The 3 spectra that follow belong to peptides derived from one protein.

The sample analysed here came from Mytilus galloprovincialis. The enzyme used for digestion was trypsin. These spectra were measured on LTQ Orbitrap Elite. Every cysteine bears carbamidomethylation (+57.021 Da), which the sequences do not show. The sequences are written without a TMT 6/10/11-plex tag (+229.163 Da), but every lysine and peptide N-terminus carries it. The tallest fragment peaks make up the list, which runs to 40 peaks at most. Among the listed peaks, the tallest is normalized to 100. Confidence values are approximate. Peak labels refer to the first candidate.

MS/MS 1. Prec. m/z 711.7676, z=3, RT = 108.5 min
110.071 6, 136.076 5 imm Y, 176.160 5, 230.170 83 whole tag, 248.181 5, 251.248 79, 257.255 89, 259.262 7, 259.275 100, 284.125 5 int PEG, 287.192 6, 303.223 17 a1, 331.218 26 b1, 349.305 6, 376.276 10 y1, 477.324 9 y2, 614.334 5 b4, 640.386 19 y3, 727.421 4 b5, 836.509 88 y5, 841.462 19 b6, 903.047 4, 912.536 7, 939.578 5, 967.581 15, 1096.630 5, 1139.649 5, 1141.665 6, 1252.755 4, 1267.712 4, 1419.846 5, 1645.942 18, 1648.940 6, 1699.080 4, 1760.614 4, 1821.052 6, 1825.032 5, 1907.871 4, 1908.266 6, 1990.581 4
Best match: TPEGINVKPVYTK (0.99)

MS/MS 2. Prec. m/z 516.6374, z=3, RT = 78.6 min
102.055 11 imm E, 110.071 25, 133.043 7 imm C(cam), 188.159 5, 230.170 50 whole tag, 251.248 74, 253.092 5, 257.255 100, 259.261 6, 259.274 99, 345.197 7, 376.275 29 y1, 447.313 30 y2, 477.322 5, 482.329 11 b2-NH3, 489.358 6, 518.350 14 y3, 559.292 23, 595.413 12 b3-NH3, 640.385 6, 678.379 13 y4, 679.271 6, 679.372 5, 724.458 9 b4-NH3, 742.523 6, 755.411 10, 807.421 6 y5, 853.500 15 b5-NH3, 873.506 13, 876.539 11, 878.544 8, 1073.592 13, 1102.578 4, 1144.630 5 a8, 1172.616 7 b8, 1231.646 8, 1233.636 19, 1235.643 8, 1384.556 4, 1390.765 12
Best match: LRIEECAAK (0.99)

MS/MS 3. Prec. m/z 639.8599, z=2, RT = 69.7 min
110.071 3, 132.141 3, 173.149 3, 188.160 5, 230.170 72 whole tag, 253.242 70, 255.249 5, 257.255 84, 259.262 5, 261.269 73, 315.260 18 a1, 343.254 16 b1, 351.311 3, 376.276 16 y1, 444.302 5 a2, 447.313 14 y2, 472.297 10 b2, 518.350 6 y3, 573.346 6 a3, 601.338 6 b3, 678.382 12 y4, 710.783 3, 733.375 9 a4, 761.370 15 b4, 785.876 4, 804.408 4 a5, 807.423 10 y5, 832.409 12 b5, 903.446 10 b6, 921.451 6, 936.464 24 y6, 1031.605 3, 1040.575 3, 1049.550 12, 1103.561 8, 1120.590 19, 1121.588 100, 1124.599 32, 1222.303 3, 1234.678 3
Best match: IEECAAK (0.99)

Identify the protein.
methylmalonyl-CoA mutase (MGAL_10B076692, A0A8B6HIH7).

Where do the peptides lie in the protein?
TPEGINVKPVYTK (58-70), LRIEECAAK (461-469), IEECAAK (463-469).

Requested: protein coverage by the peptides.
22/746 residues (3%).